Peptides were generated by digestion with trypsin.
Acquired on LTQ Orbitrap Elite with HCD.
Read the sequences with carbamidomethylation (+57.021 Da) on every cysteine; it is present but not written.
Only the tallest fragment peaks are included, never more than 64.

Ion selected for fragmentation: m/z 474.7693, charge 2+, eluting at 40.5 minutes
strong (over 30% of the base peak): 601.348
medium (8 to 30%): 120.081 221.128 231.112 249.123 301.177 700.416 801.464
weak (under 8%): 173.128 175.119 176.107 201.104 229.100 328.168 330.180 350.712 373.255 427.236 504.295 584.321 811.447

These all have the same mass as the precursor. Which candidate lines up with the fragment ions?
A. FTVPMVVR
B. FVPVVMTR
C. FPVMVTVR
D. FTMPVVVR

A fits best. For the b and y ions, the match counts are 9 for A, 2 for B, 2 for C and 6 for D.

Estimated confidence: 99%
Fragment ions: imm. F 120.081 | y1 175.119 | PM-CO internal 201.104 | a2 221.128 | PM internal 229.100 | b2-H2O 231.112 | b2 249.123 | y5^2 301.177 | VPM internal 328.168 | b3-H2O 330.180 | y6^2 350.712 | y3 373.255 | b4-H2O 427.236 | y4 504.295 | y5-NH3 584.321 | y5 601.348 | y6 700.416 | y7 801.464